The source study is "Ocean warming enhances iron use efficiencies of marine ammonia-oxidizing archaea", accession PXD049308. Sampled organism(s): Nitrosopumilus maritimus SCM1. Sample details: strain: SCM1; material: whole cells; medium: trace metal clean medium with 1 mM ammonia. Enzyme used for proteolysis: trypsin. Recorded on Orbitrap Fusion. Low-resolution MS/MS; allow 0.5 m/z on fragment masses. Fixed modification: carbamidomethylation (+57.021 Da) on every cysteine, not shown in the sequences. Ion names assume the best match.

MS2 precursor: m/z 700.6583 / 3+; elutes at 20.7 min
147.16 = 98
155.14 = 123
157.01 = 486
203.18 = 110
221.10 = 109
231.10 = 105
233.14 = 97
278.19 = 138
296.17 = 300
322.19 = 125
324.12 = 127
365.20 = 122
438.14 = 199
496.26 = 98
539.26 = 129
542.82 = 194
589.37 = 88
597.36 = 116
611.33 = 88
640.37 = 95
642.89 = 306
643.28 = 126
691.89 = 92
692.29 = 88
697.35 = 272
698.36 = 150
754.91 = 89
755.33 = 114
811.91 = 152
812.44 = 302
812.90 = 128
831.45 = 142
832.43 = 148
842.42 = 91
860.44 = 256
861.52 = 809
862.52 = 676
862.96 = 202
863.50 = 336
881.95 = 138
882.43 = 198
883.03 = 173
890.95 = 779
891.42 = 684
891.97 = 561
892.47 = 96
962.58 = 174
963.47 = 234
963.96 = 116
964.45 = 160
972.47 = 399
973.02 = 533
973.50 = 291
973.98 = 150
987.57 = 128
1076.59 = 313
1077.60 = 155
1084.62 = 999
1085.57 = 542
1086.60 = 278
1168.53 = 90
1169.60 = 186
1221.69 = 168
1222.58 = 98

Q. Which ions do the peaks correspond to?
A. 147.16 is y1 | 278.19 is y2 | 365.20 is y3 | 496.26 is y4 | 597.36 is y5 | 831.45 is y7 | 987.57 is y9 | 1084.62 is y10 | 542.82 is y10^2+ | 1221.69 is y11 | 611.33 is y11^2+ | 697.35 is y13^2+ | 755.33 is y14^2+ | 811.91 is y15^2+ | 890.95 is y17^2+ | 972.47 is y18^2+ | 157.01 is b2 | 1085.57 is y10 isotope | 1222.58 is y11 isotope

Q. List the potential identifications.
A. GVYGTNDTAHPGVAYTMSMK
Confidence in the match: confident, 99%

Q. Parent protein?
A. Sulfate adenylyltransferase (sat, A9A541), residues 125 to 144.